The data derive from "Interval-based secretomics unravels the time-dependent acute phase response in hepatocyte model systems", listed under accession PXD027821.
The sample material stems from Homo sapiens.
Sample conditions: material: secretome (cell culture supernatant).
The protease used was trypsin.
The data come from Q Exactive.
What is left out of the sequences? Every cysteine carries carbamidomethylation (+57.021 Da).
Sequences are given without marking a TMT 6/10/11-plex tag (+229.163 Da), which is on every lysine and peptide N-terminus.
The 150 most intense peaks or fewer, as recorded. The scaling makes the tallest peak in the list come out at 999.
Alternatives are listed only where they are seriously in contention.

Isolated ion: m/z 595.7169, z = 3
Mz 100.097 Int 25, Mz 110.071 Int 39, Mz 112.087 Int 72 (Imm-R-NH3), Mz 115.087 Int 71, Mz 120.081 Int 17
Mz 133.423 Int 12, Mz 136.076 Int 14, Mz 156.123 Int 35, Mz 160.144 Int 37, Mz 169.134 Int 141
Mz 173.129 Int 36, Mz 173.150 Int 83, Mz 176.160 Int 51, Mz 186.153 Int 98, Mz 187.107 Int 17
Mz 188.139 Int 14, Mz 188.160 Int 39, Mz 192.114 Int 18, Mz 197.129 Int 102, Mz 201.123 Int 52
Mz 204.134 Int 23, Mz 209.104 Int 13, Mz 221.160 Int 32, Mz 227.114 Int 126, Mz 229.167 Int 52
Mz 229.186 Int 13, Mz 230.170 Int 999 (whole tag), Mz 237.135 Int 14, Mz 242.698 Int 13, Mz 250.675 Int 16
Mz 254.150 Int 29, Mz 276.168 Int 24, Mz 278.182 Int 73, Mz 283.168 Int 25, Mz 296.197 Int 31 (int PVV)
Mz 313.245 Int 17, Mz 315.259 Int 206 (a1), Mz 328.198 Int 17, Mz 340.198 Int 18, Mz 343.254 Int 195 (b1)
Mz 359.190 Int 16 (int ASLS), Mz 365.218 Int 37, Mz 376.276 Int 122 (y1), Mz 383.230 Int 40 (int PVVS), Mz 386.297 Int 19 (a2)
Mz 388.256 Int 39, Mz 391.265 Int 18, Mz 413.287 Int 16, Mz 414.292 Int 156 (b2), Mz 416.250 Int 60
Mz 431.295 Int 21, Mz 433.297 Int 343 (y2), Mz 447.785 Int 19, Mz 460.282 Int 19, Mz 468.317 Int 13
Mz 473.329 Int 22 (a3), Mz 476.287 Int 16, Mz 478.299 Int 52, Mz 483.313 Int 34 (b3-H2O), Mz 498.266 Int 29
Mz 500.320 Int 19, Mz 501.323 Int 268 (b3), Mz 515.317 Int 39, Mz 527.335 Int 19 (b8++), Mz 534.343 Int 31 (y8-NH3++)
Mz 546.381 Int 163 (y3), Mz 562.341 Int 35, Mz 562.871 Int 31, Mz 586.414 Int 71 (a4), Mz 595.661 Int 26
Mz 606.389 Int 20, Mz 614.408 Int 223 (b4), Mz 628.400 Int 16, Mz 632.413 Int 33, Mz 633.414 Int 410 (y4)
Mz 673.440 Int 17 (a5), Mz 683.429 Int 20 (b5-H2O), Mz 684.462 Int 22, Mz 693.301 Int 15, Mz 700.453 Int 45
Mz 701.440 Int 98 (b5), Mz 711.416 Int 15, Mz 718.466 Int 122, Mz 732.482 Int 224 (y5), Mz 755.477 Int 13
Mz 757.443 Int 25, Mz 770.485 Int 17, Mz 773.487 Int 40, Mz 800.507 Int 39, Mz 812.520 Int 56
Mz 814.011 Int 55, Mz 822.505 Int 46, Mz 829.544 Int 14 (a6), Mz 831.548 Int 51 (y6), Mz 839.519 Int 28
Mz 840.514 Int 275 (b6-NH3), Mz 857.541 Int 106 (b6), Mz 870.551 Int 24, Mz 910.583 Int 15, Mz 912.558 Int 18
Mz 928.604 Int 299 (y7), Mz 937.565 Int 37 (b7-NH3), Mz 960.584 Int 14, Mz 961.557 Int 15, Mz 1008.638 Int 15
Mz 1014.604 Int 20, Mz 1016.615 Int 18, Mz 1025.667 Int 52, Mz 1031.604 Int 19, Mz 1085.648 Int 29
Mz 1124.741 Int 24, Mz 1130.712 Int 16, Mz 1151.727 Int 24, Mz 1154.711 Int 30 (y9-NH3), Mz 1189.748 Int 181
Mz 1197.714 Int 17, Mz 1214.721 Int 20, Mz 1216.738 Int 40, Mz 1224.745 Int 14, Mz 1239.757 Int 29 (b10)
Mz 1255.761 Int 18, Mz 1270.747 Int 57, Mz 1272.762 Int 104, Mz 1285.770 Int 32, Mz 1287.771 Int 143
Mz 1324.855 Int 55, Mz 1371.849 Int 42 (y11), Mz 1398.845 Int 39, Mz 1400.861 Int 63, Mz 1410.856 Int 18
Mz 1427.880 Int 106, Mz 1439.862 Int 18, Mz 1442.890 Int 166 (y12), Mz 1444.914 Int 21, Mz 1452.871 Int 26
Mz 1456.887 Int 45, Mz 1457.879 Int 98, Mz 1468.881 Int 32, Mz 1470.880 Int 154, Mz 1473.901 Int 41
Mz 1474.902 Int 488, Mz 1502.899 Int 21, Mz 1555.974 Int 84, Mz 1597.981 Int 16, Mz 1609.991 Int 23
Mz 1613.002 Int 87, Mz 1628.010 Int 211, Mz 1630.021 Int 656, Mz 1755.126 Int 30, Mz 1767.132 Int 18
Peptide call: IASLSRPVVSLGK
Assignment confidence: 99%
Formula: C75[13C]8H147N19[15N]2O21
Intensity explained: 46%
Bond coverage: 12 of 12
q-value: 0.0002
Species: Homo sapiens
Residues whose order the peaks leave open: none